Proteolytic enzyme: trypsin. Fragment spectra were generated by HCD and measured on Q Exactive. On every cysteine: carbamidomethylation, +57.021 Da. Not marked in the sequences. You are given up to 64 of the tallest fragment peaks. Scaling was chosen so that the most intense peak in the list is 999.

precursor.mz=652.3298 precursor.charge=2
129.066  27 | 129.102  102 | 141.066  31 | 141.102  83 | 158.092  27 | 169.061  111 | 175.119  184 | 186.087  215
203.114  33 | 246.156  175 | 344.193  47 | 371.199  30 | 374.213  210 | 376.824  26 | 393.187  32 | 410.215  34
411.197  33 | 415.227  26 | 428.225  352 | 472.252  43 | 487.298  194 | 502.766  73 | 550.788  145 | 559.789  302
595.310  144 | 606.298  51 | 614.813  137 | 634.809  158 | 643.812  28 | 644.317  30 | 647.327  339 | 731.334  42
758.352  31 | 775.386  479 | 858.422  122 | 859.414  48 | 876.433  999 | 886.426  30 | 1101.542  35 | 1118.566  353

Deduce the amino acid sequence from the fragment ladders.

The neutral mass calculated from the precursor m/z 652.3298 and charge 2+ is 1302.645 Da.

y series, C-terminal end first, starting from the mass of water plus a proton (19.018):
y1 175.119: +156.101 = R
y2 246.156: +71.037 = A
y3 374.213: +128.057 = Q
y4 487.298: +113.085 = L/I
y5 647.327: +160.029 = C(+57.02)
y6 775.386: +128.059 = Q
y7 876.433: +101.047 = T
y(n) 1118.566: +242.133 = possibly E + L/I, or K + N (order not shown)
Last y ion to whole peptide (MH+): 185.09 = possibly A + N, or G + Q (order not shown)

The b-ion series, read from the N-terminus, with a start of 1.007 (one proton):
b2 186.087: +185.080 = possibly A + N, or G + Q (order not shown)
b(n) 428.225: +242.138 = possibly E + L/I, or K + N (order not shown)

Together the steps give [gap 185.080][gap 242.138]TQCLQAR, with each open stretch written as its mass. Each L may be isoleucine.

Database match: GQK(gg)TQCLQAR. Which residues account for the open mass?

185.080 Da is GQ, whose residues add up to 185.080.
242.138 Da is K(gg), whose residues add up to 242.138.
Its calculated mass is 1302.646 Da, and the precursor gives 1302.645.

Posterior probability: 99%
Marked peaks: 175.119 = y1 | 246.156 = y2 | 374.213 = y3 | 487.298 = y4 | 647.327 = y5 | 775.386 = y6 | 876.433 = y7 | 1118.566 = y8 | 559.789 = y8^2 | 186.087 = b2 | 428.225 = b3 | 758.352 = y6-17 | 858.422 = y7-18 | 859.414 = y7-17 | 1101.542 = y8-17 | 550.788 = y8-18^2 | 614.813 = y9-18^2 | 169.061 = b2-17 | 410.215 = b3-18 | 411.197 = b3-17 | 158.092 = a2 | 643.812 = parent-17^2 | 344.193 = internal K(gg)T | 472.252 = internal QK(gg)T | 644.317 = parent-17^2 iso1